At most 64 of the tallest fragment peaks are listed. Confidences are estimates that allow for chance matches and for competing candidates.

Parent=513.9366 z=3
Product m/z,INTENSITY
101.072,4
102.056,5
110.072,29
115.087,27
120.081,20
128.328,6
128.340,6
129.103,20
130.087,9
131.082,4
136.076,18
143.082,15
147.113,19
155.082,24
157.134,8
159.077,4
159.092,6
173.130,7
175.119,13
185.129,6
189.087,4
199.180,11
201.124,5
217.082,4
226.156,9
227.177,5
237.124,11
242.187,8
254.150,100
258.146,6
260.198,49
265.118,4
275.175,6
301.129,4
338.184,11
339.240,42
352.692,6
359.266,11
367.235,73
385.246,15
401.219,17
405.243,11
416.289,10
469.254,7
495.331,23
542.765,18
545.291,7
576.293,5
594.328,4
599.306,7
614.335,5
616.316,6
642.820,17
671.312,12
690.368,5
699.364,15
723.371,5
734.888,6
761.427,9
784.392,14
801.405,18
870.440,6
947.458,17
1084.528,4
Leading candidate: AAISLHYLSN[Deamidated]GHQK
Match probability: 98%
Molecular formula: C68H106N20O21
Error: +2.5 ppm
Bonds covered: 11 of 13
Protein match: ER membrane protein complex subunit 1 (EMC1, Q5ZL00)
Location: 143-156
Taxon: Gallus gallus
Observed mass: 1538.788 Da
Residues whose order the peaks leave open: S9-N10, G11-H12
Fragment ions:
- H immonium, 110.072
- a2, 115.087
- y1-H2O, 129.103
- y1, 147.113
- Y immonium, 136.076
- y9^2, 542.765
- y8, 947.458
- y11^2, 642.820
- b2, 143.082
- y12^2, 699.364
- AISL internal, 385.246
- y7, 784.392
- y6, 671.312
- SLH internal, 338.184
- y1-NH3, 130.087
- y10^2, 599.306
- y4, 469.254
- y2, 275.175
- y13^2, 734.888
- y2-NH3, 258.146
- y12-H2O^2, 690.368
- Q immonium, 101.072
- y9, 1084.528

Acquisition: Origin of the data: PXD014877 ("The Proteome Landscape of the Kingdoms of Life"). Conditions of this sample: organism: Gallus gallus; fraction: high-pH fraction 7. Proteins were subjected to digestion with trypsin. Mass spectrometer: Q Exactive. Fragmentation method: HCD.